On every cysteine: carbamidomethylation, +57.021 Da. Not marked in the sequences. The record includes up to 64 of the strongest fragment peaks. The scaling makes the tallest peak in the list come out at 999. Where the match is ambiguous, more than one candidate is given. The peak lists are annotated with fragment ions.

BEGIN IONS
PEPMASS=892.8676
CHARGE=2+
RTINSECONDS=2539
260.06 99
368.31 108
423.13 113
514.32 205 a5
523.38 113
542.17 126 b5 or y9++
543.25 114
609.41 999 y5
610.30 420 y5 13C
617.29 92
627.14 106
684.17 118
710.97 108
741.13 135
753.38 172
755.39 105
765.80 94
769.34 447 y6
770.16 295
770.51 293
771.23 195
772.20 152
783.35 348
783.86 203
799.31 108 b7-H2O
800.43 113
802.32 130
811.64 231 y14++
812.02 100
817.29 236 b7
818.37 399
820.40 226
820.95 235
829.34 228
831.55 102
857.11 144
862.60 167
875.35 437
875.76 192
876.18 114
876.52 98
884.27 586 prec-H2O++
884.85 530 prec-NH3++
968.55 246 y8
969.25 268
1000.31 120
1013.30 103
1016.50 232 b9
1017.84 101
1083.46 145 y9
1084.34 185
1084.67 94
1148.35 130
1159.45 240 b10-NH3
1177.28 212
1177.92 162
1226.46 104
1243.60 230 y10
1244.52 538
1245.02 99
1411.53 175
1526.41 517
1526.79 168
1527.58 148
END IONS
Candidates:
- YGTGYCDAQCPHDLK (confidence 0.99)
Modifications: only the fixed ones
Chemical formula: C75H109N21O26S2
Explained intensity: 36%
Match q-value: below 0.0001
Precursor neutral mass: 1783.721 Da

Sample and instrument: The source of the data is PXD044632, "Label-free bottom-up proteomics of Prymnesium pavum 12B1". The sample comes from Prymnesium parvum. Recorded for this sample: strain: 12B1; material: lyophilized cell pellet; extract: tryptic peptides (urea/SDS lysate). Peptides were produced with trypsin as the protease. These are CID spectra acquired on Orbitrap Fusion. MS2 resolution: low (0.5 m/z tolerance).